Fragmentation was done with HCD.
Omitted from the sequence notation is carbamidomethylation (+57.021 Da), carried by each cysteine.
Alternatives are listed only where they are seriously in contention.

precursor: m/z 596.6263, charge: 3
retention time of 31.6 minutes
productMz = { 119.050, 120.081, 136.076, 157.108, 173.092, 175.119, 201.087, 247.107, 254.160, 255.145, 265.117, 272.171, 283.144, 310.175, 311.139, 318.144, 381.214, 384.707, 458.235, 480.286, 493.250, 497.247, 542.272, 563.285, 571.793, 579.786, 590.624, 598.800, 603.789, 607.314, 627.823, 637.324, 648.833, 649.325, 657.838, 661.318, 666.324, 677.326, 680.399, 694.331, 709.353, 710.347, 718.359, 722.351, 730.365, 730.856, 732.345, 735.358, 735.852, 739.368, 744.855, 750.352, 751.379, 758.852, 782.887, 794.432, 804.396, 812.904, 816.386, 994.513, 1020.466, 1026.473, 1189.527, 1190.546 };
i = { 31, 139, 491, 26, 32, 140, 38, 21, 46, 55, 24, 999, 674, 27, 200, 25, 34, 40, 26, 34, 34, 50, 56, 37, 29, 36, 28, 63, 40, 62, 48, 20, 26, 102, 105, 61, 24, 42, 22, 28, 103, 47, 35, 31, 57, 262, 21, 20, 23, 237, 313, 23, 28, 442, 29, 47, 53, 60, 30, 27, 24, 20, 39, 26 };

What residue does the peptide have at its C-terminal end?
Residue: arginine (R).

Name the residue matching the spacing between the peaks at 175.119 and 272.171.
Difference 97.052, in line with proline (P) (residue mass 97.053).

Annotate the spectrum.
272.171 [y2], 283.144 [a2], 136.076 [immonium Y], 758.852 [b13++], 730.856 [y13-NH3++], 739.368 [y13++], 311.139 [b2], 175.119 [y1], 120.081 [immonium F], 657.838 [y12++], 649.325 [y12-NH3++], 598.800 [y11-NH3++], 607.314 [y11++], 812.904 [y14++], 730.365 [y13-H2O++], 542.272 [y14+++], 255.145 [y2-NH3], 804.396 [y14-NH3++], 497.247 [int PGRGE], 254.160 [y2-H2O], 384.707 [y7++], 563.285 [y10-NH3++], 493.250 [y13+++], 173.092 [int TA], 571.793 [y10++], 590.624 [prec-H2O+++], 694.331 [b12++], 751.379 [y7-NH3], 994.513 [y9-NH3], 648.833 [y12-H2O++], 157.108 [y1-H2O], 458.235 [y4], 1020.466 [b8], 265.117 [int YT], 247.107 [int YT-H2O]

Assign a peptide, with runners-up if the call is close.
YFYTAMSRPGRGEPR
ID confidence: confident